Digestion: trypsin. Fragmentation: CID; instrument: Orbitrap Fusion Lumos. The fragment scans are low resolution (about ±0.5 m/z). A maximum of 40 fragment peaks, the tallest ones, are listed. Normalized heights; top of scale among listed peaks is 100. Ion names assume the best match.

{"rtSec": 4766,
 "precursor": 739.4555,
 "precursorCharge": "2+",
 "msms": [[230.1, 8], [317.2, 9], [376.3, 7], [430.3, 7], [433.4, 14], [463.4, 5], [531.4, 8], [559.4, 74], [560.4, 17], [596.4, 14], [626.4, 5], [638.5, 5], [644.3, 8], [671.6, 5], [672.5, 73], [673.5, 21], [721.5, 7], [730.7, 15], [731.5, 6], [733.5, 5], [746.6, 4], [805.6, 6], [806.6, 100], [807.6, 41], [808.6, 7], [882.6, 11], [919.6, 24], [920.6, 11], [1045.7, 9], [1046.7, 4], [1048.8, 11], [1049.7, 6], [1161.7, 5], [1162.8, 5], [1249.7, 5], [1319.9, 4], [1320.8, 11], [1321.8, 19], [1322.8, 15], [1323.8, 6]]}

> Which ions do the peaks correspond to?
y1 +K[TMT6plex] = 376.3 | y2 +G = 433.4 | y3 +Y = 596.4 | y5 +PL = 806.6 | y6 +L = 919.6 | y7 +E = 1048.8 | y8 +L = 1161.7 | b1 +[TMT6plex]-S = 317.2 | b2 +L = 430.3 | b3 +E = 559.4 | b4 +L = 672.5 | b6 +PL = 882.6 | b7 +Y = 1045.7 | a3 = 531.4 | precursor-H2O²⁺ = 730.7 | b3 iso1 = 560.4 | b4 iso1 = 673.5 | y5 iso1 = 807.6 | y6 iso1 = 920.6 | b7 iso1 = 1046.7 | y7 iso1 = 1049.7

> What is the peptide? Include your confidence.
[TMT6plex]-SLELPLYGK[TMT6plex] (prob. 99%)

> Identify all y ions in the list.
y1, y2, y3, y5, y6, y7 and y8.

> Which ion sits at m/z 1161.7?
m/z: 1161.7 | Ion: y8 | Description: the last 8 residues (LELPLYGK), charge 1+

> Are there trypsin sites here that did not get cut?
Count: 0.